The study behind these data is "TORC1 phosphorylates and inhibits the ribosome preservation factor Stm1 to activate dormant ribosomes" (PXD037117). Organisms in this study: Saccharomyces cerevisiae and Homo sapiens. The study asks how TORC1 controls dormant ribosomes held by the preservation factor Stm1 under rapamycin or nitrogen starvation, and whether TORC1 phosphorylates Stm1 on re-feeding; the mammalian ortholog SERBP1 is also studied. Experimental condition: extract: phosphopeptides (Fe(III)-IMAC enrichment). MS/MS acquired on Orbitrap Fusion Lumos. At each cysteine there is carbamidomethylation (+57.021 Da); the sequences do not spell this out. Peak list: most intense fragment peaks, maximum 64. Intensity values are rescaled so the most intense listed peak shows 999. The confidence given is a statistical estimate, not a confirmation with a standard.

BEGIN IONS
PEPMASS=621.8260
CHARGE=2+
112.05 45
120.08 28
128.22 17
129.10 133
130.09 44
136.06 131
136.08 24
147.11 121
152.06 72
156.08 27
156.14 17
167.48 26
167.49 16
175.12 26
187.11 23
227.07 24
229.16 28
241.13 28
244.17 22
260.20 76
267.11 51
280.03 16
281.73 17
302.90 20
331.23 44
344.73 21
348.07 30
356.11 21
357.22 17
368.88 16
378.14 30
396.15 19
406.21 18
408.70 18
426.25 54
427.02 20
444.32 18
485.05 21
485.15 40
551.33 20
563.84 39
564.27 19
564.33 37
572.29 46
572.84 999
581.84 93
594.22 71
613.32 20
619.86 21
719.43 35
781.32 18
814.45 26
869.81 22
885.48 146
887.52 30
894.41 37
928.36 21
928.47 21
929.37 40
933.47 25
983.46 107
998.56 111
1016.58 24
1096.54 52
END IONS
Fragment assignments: 147.11: y1 +K, 260.20: y2 +L, 331.23: y3 +A, 444.32: y4 +L, 719.43: y7 +STS, 357.22: b3 +TRV, 983.46: b9, 1096.54: b10 +L, 129.10: y1-H2O, 130.09: y1-NH3, 887.52: y9-H3PO4, 241.13: b2-NH3, 426.25: b4-H3PO4, 781.32: b7-H2O, 814.45: b8-H3PO4, 894.41: b8-H2O, 885.48: b9-H3PO4, 998.56: b10-H3PO4, 572.84: precursor-H3PO4++
Sequences that fit:
* TRVS(ph)STSLALK [0.95]
Mods: phosphorylation on S4
Bond coverage: 6 of 10
Measured neutral mass: 1241.637 Da
Stretches of unproven order: T1-V3, S5-S7